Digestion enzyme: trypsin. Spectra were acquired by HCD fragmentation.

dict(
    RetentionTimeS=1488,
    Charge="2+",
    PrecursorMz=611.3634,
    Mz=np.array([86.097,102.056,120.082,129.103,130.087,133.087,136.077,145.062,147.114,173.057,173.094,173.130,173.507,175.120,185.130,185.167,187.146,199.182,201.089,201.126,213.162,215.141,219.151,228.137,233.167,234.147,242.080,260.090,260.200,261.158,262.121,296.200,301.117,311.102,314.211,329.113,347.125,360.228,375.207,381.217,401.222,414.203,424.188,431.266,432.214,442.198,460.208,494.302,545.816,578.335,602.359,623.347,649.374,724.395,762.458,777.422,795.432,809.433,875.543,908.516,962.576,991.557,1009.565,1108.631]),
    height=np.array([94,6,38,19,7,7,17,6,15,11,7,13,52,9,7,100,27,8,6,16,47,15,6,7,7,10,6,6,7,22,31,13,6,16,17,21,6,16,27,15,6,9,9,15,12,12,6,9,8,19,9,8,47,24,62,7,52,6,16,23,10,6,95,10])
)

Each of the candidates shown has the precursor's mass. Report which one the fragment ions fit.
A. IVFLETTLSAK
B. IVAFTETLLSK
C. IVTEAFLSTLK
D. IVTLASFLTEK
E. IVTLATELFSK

E, IVTLATELFSK.

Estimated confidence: 99%
Peaks accounted for: 147.114 y(1); 234.147 y(2); 381.217 y(3); 494.302 y(4); 623.347 y(5); 724.395 y(6); 795.432 y(7); 908.516 y(8); 1009.565 y(9); 1108.631 y(10); 213.162 b(2); 314.211 b(3); 129.103 y(1)-H2O; 130.087 y(1)-NH3; 777.422 y(7)-H2O; 991.557 y(9)-H2O; 545.816 y(10)-H2O^2; 296.200 b(3)-H2O; 185.167 a(2); 602.359 precursor-H2O^2; 173.094 internal AT; 173.130 internal VT-CO; 185.130 internal LA; 187.146 internal TL-CO; 201.126 internal VT; 215.141 internal TL; 86.097 immonium L/I; 102.056 immonium E; 120.082 immonium F